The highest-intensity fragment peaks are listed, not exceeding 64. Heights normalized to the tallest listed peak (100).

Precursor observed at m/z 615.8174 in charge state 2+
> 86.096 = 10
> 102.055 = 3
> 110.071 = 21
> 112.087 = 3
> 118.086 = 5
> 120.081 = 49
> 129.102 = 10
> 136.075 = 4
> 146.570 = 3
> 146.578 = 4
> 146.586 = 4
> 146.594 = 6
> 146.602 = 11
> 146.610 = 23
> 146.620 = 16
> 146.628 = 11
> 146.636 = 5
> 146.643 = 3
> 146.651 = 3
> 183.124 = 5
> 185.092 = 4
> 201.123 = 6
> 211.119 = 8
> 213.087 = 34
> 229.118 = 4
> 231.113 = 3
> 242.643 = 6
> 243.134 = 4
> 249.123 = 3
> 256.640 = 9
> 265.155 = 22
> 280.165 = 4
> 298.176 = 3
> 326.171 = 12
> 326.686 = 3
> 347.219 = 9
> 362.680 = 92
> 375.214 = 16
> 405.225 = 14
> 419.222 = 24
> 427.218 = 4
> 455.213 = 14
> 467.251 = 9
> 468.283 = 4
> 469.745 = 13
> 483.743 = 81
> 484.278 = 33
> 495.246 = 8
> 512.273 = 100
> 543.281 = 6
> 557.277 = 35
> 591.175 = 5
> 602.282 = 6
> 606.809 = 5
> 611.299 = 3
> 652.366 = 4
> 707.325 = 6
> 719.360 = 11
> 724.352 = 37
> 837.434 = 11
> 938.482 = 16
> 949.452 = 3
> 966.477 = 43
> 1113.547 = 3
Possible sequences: {"RAFHPDLEFV": 0.99}
Elemental formula: C58H83N15O15; Calculated mass: 1229.6193 Da; Share of listed intensity explained: 79%; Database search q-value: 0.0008; From protein: Acyl-CoA 6-desaturase (FADS2, O95864); Location: 73-82; Residues whose order the peaks leave open: R1-F3, P5-D6
Fragment matches: 86.096 (imm(L/I)); 102.055 (imm(E)); 110.071 (imm(H)); 112.087 (imm(R-NH3)); 118.086 (y1); 120.081 (imm(F)); 185.092 (PD-CO internal); 201.123 (DL-CO internal); 211.119 (b2-NH3); 213.087 (PD internal); 229.118 (DL internal); 243.134 (LE internal); 265.155 (y2); 326.171 (PDL internal); 347.219 (a3); 362.680 (b6++); 375.214 (b3); 419.222 (b7++); 455.213 (PDLE internal); 483.743 (b8++); 484.278 (a4); 495.246 (b4-NH3); 512.273 (b4); 557.277 (b9++); 602.282 (PDLEF internal); 606.809 (precursor-H2O++); 707.325 (b6-NH3); 719.360 (y6); 724.352 (b6); 837.434 (b7); 938.482 (a8); 949.452 (b8-NH3); 966.477 (b8); 1113.547 (b9)

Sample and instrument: The specimen is from Homo sapiens. Experimental condition: run type: fraction series; strain: SK-N-MC expressing HLA-A*02:01; material: cells; health: Ewing sarcoma; treatment: interferon gamma; dose: 100 IU/mL; time: 24 h; extract: HLA class I peptides (bb7.2 immunoprecipitation); fraction: 6. No protease step here; the peptides were measured undigested. MS2 spectra: HCD, acquired on Orbitrap Fusion.